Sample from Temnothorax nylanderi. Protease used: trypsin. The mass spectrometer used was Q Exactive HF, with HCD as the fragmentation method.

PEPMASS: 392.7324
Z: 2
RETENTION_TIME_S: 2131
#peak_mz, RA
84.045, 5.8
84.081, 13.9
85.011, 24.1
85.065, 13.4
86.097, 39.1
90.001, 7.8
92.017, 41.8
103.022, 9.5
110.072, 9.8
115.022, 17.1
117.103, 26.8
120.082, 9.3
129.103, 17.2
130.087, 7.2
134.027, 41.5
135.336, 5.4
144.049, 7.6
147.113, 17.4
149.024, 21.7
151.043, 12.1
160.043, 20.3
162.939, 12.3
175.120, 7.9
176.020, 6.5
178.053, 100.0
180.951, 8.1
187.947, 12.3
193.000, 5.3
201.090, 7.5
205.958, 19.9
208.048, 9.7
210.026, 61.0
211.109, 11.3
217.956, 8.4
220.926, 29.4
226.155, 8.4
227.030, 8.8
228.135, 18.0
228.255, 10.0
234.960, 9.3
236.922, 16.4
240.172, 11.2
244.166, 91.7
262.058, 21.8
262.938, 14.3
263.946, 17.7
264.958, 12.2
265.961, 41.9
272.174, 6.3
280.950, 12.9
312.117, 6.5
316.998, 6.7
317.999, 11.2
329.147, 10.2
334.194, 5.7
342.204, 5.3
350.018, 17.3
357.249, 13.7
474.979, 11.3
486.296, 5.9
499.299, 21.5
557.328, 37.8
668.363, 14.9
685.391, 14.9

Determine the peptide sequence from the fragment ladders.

The precursor at m/z 392.7324, charge 2+, has a neutral mass of 783.450 Da.

With water plus a proton (19.018) as the starting point, the y ladder from the C-terminus reads:
y1 147.113: +128.095 = K
y2 244.166: +97.053 = P
y3 357.249: +113.083 = L/I
y4 486.296: +129.047 = E
y5 557.328: +71.032 = A
y6 685.391: +128.063 = Q
Subtract the last y ion from the whole peptide (MH+): 99.07 = V

Match: VQAELPK, calculated mass 783.449 Da. The masses do not tell L from I, so that choice is not read from the ladders.

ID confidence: confident
Fragment annotation: 244.17 = y(2), 86.10 = immonium L/I, 557.33 = y(5), 228.14 = b(2), 147.11 = y(1), 129.10 = y(1)-H2O, 668.36 = y(6)-NH3, 685.39 = y(6), 84.08 = immonium K-NH3, 357.25 = y(3), 211.11 = b(2)-NH3, 329.15 = internal QAE, 226.16 = y(2)-H2O, 130.09 = y(1)-NH3, 486.30 = y(4), 84.05 = immonium E-H2O, 334.19 = y(6)-H2O^2